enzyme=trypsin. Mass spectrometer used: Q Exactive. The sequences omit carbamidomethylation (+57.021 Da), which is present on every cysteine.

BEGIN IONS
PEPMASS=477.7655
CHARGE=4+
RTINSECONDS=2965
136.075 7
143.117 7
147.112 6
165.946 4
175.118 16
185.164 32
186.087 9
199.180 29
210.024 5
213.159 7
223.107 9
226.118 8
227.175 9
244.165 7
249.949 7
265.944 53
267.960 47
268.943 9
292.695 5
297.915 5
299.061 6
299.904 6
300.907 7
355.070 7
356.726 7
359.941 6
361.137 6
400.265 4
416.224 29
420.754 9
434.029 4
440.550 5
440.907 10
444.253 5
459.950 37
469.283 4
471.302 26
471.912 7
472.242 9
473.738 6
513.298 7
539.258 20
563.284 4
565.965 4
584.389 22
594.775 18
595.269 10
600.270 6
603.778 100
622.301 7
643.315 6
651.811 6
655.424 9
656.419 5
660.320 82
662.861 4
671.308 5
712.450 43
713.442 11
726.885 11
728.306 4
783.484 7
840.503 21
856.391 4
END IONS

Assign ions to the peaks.
y1: 147.112
a2: 185.164
internal GAG: 186.087
b2: 213.159
y2: 244.165
y5^2+: 292.695
y7^2+: 356.726
y3: 400.265
y9^2+: 420.754
y4: 471.302
b5: 513.298
b14^2+: 563.284
y20^3+: 565.965
y5: 584.389
y6: 655.424
y16^2+: 662.861
y7: 712.450
y18^2+: 726.885
y8: 783.484
y9: 840.503

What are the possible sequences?
VIDKGAGGGGAGQGAGALARPK, firm, 99%

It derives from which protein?
Chromobox protein homolog 6 (CBX6, O95503, Homo sapiens), residues 180 to 201.

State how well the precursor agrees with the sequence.
Using the theoretical m/z of 477.7657, one obtains an error of -0.4 ppm.